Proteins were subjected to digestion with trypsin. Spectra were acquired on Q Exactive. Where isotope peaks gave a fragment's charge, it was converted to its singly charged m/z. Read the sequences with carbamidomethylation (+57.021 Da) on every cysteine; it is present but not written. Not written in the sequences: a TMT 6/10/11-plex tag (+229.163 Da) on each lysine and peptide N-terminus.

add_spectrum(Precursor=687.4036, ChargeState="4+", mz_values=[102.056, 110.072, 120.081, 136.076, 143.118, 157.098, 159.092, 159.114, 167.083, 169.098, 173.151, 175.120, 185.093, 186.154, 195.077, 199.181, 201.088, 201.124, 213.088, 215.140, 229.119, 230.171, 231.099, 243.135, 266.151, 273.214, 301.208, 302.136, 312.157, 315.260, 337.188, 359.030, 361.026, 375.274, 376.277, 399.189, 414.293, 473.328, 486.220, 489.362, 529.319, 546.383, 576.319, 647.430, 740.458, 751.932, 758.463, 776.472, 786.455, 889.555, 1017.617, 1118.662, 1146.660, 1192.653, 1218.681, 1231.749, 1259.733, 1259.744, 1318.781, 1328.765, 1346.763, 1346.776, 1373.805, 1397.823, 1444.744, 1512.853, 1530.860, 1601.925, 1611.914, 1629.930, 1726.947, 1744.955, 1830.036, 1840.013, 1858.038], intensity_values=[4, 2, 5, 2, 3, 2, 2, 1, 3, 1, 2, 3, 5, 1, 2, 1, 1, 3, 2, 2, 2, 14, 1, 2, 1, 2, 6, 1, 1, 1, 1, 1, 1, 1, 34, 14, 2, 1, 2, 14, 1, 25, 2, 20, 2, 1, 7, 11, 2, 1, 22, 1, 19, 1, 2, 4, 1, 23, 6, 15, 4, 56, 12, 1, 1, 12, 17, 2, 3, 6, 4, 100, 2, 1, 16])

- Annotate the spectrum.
  376.28 y_1+, 489.36 y_2+, 546.38 y_3+, 647.43 y_4+, 776.47 y_5+, 889.56 y_6+, 301.21 b_1+, 1017.62 b_5+, 1146.66 b_6+, 1259.74 b_7+, 1346.78 b_8+, 1530.86 b_10+, 1629.93 b_11+, 1744.96 b_12+, 1858.04 b_13+, 758.46 y_5-H2O+, 1328.77 b_8-H2O+, 1512.85 b_10-H2O+, 1611.91 b_11-H2O+, 1726.95 b_12-H2O+, 273.21 a_1+, 1118.66 a_6+, 1231.75 a_7+, 1318.78 a_8+, 1601.93 a_11+, 1830.04 a_13+, 1373.81 precursor++, 157.10 internal SP-CO, 167.08 internal SP-H2O, 185.09 internal SP, 201.12 internal LS, 213.09 internal ET-H2O, 215.14 internal EL-CO, 229.12 internal DL, 231.10 internal ET, 243.14 internal EL, 302.14 internal SVD, 399.19 internal PSVD, 102.06 immonium E, 120.08 immonium F, 230.17 cleaved tag

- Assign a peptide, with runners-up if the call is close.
  APKFDELSPSVDLLETGIK - 0.99

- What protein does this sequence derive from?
  ATP synthase subunit beta (atpD, Q0K5M7), residues 120 to 138.

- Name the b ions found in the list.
  b1, b5, b6, b7, b8, b10, b11, b12 and b13.

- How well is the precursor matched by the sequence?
  The error is +2.9 ppm relative to the theoretical m/z of 687.4016.

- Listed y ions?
  y1, y2, y3, y4, y5 and y6.